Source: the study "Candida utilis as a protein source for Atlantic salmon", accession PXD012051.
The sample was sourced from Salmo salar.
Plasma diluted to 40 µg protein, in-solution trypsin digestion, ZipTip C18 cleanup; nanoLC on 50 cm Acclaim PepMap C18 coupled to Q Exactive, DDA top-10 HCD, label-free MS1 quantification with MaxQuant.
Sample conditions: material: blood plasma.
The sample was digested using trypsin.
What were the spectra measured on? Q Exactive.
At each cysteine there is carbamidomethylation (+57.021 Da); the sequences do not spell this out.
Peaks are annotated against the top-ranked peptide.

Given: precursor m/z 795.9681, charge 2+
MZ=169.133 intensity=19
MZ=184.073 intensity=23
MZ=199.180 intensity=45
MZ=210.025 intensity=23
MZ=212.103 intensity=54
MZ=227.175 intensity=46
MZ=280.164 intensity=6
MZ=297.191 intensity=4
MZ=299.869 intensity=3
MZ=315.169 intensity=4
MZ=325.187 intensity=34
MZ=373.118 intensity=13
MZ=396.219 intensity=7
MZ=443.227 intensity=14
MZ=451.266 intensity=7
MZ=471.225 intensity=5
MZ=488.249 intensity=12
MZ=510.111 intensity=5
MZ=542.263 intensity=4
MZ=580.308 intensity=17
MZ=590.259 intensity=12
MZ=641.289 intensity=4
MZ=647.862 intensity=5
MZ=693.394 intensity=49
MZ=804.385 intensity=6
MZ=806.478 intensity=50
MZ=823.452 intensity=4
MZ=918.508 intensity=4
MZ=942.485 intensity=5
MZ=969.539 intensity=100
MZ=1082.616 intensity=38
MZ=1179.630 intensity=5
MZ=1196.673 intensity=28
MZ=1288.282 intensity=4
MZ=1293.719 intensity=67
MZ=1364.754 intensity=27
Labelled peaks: 451.266 (y3 +YLR); 580.308 (y4 +E); 693.394 (y5 +L); 806.478 (y6 +I); 969.539 (y7 +Y); 1082.616 (y8 +I); 1196.673 (y9 +N); 1293.719 (y10 +P); 1364.754 (y11 +A); 227.175 (b2 +LL); 1179.630 (y9-NH3); 199.180 (a2); 212.103 (internal-PN); 325.187 (internal-PNI); 488.249 (internal-PNIY)
What it could be: {"LLAPNIYILEYLR": "very strong, 99%"}
Calculated monoisotopic mass: 1589.9181 Da
Precursor mass error: +2.2 ppm
Cleavages seen: 9 of 12
Observed mass: 1589.922 Da